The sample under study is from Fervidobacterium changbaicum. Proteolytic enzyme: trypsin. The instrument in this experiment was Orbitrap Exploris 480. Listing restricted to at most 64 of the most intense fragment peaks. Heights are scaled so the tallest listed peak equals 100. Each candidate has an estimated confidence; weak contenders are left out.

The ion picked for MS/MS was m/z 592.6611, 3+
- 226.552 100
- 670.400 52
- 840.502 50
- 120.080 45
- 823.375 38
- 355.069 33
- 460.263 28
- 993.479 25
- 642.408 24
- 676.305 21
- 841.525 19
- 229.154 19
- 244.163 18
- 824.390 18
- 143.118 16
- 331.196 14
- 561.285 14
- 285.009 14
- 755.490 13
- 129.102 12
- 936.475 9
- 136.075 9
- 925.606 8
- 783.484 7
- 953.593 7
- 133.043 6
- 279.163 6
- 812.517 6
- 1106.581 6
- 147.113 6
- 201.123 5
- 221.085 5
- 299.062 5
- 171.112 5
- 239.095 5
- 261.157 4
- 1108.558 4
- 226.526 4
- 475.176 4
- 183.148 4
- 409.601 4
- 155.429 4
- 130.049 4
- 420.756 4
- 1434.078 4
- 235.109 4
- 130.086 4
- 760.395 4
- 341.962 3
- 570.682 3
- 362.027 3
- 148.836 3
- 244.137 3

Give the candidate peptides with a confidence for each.
1. RVFGPILGIFDTESPK (very strong, 99%)

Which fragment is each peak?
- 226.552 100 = unknown
- 670.400 52 = b6
- 840.502 50 = b8
- 120.080 45 = b2-NH3²⁺
- 823.375 38 = y7
- 355.069 33 = unknown
- 460.263 28 = b4
- 993.479 25 = y9
- 642.408 24 = a6
- 676.305 21 = y6
- 841.525 19 = unknown
- 229.154 19 = unknown
- 244.163 18 = y2
- 824.390 18 = unknown
- 143.118 16 = int(LG-CO)
- 331.196 14 = y3
- 561.285 14 = y5
- 285.009 14 = unknown
- 755.490 13 = a7
- 129.102 12 = y1-H2O
- 936.475 9 = y8
- 136.075 9 = unknown
- 925.606 8 = unknown
- 783.484 7 = b7
- 953.593 7 = b9
- 133.043 6 = unknown
- 279.163 6 = b5²⁺
- 812.517 6 = unknown
- 1106.581 6 = y10
- 147.113 6 = y1
- 201.123 5 = unknown
- 221.085 5 = unknown
- 299.062 5 = unknown
- 171.112 5 = int(LG)
- 239.095 5 = unknown
- 261.157 4 = int(IF)
- 1108.558 4 = unknown
- 226.526 4 = unknown
- 475.176 4 = unknown
- 183.148 4 = unknown
- 409.601 4 = unknown
- 155.429 4 = unknown
- 130.049 4 = unknown
- 420.756 4 = b8²⁺
- 1434.078 4 = unknown
- 235.109 4 = unknown
- 130.086 4 = y1-NH3
- 760.395 4 = unknown
- 341.962 3 = unknown
- 570.682 3 = unknown
- 362.027 3 = unknown
- 148.836 3 = unknown
- 244.137 3 = unknown